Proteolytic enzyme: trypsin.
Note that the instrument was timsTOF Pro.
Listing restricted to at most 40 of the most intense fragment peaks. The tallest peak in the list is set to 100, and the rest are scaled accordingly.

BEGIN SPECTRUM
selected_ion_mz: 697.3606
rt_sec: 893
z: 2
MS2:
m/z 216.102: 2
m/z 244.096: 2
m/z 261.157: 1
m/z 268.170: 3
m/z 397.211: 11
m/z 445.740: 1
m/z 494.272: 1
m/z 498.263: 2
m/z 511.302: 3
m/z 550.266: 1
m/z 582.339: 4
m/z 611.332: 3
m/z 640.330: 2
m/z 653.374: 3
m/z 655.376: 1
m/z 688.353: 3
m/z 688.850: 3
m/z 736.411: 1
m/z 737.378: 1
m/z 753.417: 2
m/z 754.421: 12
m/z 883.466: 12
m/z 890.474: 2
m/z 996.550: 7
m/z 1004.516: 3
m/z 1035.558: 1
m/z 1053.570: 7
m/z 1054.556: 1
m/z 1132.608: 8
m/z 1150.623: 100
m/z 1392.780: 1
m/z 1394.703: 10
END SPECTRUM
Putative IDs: {"[Carbamidomethyl]-DAPGLETAALHNK": "highly likely", "D[Carbamidomethyl]APGLETAALHNK": "less likely"}
Modifications: carbamidomethylation on the N-terminus | Chemical formula: C59H96N18O21 | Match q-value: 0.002 | Precursor neutral mass: 1392.707 Da | Order not shown by the fragments: L10-H11, N12-K13
Peaks accounted for (top candidate): y2 at 261.157 | y4 at 511.302 | y5 at 582.339 | y6 at 653.374 | y7 at 754.421 | y8 at 883.466 | y9 at 996.550 | y10 at 1053.570 | y11 at 1150.623 | y12²⁺ at 611.332 | b2 at 244.096 | y4-NH3 at 494.272 | y7-H2O at 736.411 | y10-H2O at 1035.558 | y11-H2O at 1132.608 | a2 at 216.102 | precursor-H2O²⁺ at 688.353 | precursor-NH3²⁺ at 688.850 | int(PGLE) at 397.211